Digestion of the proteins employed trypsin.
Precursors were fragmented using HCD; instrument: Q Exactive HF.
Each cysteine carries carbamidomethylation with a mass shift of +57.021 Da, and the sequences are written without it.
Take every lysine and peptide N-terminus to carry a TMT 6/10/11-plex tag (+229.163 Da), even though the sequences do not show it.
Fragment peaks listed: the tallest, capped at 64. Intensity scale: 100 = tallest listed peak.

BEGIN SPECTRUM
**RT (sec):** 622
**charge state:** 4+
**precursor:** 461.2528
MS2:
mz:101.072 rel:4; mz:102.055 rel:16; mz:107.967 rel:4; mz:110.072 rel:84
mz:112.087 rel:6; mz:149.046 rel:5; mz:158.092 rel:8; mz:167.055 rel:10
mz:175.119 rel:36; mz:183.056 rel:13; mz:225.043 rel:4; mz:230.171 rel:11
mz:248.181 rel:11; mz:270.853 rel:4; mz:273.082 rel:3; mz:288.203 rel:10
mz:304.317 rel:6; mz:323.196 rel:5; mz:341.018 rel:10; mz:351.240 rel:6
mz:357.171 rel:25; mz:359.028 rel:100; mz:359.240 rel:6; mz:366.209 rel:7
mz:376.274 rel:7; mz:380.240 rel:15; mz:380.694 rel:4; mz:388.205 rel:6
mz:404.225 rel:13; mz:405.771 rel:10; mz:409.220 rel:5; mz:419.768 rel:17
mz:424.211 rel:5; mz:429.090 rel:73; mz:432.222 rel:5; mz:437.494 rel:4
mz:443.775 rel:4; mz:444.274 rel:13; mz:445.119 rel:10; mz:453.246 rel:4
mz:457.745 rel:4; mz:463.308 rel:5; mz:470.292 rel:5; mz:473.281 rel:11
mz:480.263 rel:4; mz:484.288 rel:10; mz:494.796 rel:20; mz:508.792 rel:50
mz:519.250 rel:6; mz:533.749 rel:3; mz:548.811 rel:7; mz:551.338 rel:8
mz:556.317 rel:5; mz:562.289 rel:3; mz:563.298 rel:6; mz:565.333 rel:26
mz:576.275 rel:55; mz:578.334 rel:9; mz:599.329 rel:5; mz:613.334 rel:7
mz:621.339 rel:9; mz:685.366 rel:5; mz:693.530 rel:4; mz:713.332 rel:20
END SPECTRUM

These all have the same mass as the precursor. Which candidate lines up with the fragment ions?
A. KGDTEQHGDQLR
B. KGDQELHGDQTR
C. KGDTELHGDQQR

Final answer: B, KGDQELHGDQTR. Matched b and y ions stand at 3 for A, 11 for B and 2 for C.

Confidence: 99%
Peak assignments: y1 = 175.119, y3 = 404.225, y4 = 519.250, y5 = 576.275, y6 = 713.332, y6^2 = 357.171, b3^2 = 380.240, b4^2 = 444.274, b5^2 = 508.792, b6^2 = 565.333, b9^3 = 480.263, y1-17 = 158.092, y9-17^2 = 533.749, imm(Q) = 101.072, imm(E) = 102.055, imm(H) = 110.072, imm(R-17) = 112.087, tag ion = 230.171